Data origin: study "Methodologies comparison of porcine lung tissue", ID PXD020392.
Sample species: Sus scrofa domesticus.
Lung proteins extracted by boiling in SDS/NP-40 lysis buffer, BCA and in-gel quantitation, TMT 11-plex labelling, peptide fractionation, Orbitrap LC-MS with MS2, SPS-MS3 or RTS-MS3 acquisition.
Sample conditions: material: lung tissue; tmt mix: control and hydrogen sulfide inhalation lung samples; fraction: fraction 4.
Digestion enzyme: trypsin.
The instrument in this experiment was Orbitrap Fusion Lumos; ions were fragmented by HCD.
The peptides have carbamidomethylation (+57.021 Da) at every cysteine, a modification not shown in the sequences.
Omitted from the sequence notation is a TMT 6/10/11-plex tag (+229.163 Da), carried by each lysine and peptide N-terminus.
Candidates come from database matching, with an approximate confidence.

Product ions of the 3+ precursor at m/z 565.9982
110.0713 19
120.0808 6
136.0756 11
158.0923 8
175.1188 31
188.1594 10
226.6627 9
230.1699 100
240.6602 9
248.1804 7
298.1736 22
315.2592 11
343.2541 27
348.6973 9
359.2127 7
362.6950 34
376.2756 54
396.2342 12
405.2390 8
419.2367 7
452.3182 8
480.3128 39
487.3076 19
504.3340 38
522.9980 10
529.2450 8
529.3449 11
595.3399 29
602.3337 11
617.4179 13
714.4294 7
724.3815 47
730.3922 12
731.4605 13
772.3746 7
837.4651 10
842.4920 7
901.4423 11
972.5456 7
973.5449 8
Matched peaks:
* 376.2756 = y(1)
* 504.3340 = y(2)
* 617.4179 = y(3)
* 731.4605 = y(4)
* 724.3815 = b(4)
* 362.6950 = b(4) 2+
* 837.4651 = b(5)
* 419.2367 = b(5) 2+
* 487.3076 = y(2)-NH3
* 714.4294 = y(4)-NH3
* 842.4920 = y(5)-NH3
* 110.0713 = immonium H
* 230.1699 = intact tag
Top hit: HEEVLQNLQK, likely, 75%; alternatively HEVELQNLQK, unlikely, 20%
These differ by one swap of neighbours.
Neutral mass: 1694.973 Da